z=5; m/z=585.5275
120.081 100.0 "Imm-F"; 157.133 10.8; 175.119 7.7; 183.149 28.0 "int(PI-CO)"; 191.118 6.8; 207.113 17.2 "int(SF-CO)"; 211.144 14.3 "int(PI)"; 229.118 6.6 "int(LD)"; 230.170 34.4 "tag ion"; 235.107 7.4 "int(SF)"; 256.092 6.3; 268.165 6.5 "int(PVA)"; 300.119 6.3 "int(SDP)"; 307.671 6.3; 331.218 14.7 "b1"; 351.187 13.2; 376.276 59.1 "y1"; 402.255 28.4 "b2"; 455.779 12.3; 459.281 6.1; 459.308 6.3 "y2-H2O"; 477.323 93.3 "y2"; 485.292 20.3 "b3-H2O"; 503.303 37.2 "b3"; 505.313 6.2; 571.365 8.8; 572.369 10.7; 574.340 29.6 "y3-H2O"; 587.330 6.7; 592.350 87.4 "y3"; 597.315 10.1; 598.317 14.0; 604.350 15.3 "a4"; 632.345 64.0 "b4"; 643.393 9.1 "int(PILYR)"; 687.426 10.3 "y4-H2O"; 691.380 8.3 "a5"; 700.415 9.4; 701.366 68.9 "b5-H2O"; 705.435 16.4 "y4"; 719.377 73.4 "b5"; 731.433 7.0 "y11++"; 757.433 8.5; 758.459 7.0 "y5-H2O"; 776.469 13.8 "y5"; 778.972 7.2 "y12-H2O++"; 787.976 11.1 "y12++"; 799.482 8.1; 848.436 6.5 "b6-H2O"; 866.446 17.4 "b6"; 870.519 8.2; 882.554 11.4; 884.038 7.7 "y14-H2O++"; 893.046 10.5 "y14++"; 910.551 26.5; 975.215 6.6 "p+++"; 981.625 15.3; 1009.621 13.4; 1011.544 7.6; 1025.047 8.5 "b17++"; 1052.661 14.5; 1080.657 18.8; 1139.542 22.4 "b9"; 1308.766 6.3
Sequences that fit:
#1 [TMT6plex]-TATESFASDPILYRPVAVALDTK[TMT6plex] (confidence 0.99)
Modified residues: a TMT 6/10/11-plex tag on the N-terminus and a TMT 6/10/11-plex tag on K23
Calculated monoisotopic mass: 2922.6108 Da
Error: -3.3 ppm
Cleavages seen: 15 of 22
Order not fixed by the main ion series: A7-D9, P10-I11, Y13-A17

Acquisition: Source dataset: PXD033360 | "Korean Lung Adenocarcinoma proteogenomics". Organism of origin: Homo sapiens. Conditions of this sample: material: lung tissue; clinical group: never-smoker lung adenocarcinoma without EGFR or ALK alteration; extract: tryptic peptides, high-pH reversed-phase fraction, global proteome; fraction: 23. Peptides were generated by digestion with trypsin. Acquisition: HCD on Q Exactive.